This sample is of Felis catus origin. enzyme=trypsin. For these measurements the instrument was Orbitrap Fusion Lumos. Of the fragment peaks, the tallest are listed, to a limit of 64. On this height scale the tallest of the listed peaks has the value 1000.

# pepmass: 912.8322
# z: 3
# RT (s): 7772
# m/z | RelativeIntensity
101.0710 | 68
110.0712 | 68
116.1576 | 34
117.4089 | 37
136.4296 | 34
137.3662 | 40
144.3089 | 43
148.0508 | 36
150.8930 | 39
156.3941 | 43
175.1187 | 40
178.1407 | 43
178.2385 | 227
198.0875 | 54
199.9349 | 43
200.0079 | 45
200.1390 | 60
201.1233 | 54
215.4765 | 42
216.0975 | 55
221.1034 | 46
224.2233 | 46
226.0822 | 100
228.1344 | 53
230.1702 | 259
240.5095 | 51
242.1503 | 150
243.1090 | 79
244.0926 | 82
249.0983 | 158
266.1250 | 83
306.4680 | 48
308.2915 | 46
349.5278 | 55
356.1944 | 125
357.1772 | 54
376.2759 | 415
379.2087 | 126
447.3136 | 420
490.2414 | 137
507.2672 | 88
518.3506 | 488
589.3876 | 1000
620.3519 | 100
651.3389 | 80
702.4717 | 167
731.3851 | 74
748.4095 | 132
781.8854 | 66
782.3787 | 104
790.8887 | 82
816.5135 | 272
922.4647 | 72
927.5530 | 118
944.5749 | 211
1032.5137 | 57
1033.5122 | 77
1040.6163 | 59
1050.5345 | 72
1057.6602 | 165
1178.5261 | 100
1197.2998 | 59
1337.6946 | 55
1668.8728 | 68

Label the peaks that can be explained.
- 376.2759: y1
- 447.3136: y2
- 518.3506: y3
- 589.3876: y4
- 702.4717: y5
- 816.5135: y6
- 944.5749: y7
- 1057.6602: y8
- 266.1250: b2
- 379.2087: b3
- 507.2672: b4
- 620.3519: b5
- 748.4095: b6
- 1050.5345: b9
- 790.8887: b14^2
- 927.5530: y7-NH3
- 249.0983: b2-NH3
- 490.2414: b4-NH3
- 731.3851: b6-NH3
- 1032.5137: b9-H2O
- 1033.5122: b9-NH3
- 781.8854: b14-H2O^2
- 782.3787: b14-NH3^2
- 101.0710: a1
- 198.0875: int(QS-H2O)
- 200.1390: int(LN-CO)
- 201.1233: int(SL)
- 216.0975: int(QS)
- 226.0822: int(NE-H2O)
- 228.1344: int(LN)
- 242.1503: int(LQ)
- 243.1090: int(QN)
- 244.0926: int(NE)
- 356.1944: int(IQN)
- 357.1772: int(LNE)
- 110.0712: H immonium
- 230.1702: tag ion

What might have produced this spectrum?
QHLQIQSSQSSLNEVIQNIAAAK[+229.1629] (99%)

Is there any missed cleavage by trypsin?
Zero missed sites.

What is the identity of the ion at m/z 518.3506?
That's y3 at m/z 518.3506, in other words the last 3 residues (AAK), charge 1+.

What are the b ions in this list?
b2, b3, b4, b5, b6, b9 and b14.

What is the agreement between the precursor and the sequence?
The m/z should be 912.8329 in theory, so the error is -0.8 ppm.